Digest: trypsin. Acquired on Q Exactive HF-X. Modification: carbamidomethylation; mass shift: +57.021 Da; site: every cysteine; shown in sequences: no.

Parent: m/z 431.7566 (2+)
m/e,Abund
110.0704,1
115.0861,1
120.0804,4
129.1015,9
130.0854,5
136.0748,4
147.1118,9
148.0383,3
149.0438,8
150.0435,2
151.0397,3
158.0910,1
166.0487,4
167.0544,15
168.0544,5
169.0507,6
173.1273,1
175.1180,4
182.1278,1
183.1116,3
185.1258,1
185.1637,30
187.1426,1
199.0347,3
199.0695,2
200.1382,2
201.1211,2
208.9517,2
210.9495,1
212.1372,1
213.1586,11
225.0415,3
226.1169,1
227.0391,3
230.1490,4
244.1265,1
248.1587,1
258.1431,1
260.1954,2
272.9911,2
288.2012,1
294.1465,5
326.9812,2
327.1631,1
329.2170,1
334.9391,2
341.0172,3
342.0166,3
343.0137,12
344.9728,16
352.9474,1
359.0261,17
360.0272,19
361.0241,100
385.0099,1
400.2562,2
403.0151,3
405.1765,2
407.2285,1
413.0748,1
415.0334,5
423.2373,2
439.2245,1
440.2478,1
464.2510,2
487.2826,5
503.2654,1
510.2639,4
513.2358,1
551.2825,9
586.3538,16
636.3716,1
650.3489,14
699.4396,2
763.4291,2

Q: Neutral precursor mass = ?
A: Subtract 1.00728 from the m/z and multiply the result by 2: 861.499 Da.

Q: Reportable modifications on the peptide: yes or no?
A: Yes, this peptide carries oxidation on M7.

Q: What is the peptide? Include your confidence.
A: VIVSGLM[Oxidation]K - secure, 99%

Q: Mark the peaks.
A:
129.1015,y1-H2O
130.0854,y1-NH3
147.1118,y1
185.1637,a2
213.1586,b2
226.1169,VSG-H2O internal
230.1490,y2-CH4SO
244.1265,VSG internal
258.1431,SGL internal
294.1465,y2
400.2562,y4-CH4SO
405.1765,SGLM[Oxidation] internal
407.2285,y3
423.2373,precursor-NH3++
464.2510,y4
487.2826,y5-CH4SO
551.2825,y5
586.3538,y6-CH4SO
650.3489,y6
699.4396,y7-CH4SO
763.4291,y7